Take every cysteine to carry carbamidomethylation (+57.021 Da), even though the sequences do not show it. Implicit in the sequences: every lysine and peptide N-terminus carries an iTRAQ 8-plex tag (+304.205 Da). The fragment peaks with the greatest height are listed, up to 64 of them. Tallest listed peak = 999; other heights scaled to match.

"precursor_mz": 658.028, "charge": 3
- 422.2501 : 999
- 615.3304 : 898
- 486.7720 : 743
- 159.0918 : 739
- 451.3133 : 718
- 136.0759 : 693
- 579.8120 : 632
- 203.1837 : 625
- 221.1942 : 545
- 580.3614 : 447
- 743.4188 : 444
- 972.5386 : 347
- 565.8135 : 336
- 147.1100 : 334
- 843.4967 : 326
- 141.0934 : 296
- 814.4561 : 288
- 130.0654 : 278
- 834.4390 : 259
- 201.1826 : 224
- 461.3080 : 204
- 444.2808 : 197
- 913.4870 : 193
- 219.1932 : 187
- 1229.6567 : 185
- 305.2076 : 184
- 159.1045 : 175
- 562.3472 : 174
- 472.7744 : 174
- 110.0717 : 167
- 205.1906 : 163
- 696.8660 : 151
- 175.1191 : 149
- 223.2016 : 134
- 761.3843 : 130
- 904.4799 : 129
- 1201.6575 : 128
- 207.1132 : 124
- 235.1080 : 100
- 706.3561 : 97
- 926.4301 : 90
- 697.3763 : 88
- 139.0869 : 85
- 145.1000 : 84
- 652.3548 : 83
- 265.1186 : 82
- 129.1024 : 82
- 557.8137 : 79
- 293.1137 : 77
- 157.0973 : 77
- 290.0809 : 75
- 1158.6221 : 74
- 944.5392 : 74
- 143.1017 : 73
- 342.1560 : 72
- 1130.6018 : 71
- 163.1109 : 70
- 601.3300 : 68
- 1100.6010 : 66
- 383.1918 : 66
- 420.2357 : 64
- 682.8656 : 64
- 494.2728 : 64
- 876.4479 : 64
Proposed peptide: RPGLDEWAYEK
Confidence: 0.99
Elemental formula: C76[13C]14H138N22[15N]2O25
Theoretical neutral mass: 1971.0675 Da
Species: Penaeus vannamei
Observed mass: 1971.062 Da
Peak assignments: {"451.3133": "y(1)+", "580.3614": "y(2)+", "743.4188": "y(3)+", "814.4561": "y(4)+", "461.3080": "b(1)+", "843.4967": "b(5)+", "422.2501": "b(5)++", "972.5386": "b(6)+", "486.7720": "b(6)++", "1158.6221": "b(7)+", "579.8120": "b(7)++", "1229.6567": "b(8)+", "615.3304": "b(8)++", "696.8660": "b(9)++", "761.3843": "b(10)++", "562.3472": "y(2)-H2O+", "944.5392": "a(6)+", "1201.6575": "a(8)+", "652.3548": "precursor-NH3+++", "207.1132": "internal AY-CO", "235.1080": "internal AY", "265.1186": "internal YE-CO", "293.1137": "internal YE", "383.1918": "internal PGLD", "136.0759": "imm Y", "159.0918": "imm W"}

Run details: The biological source of the sample is Penaeus vannamei. Conditions of this sample: material: hepatopancreas; treatment: white spot syndrome virus infection; time: 12 h post infection. Digested with trypsin. The instrument used was Q Exactive HF.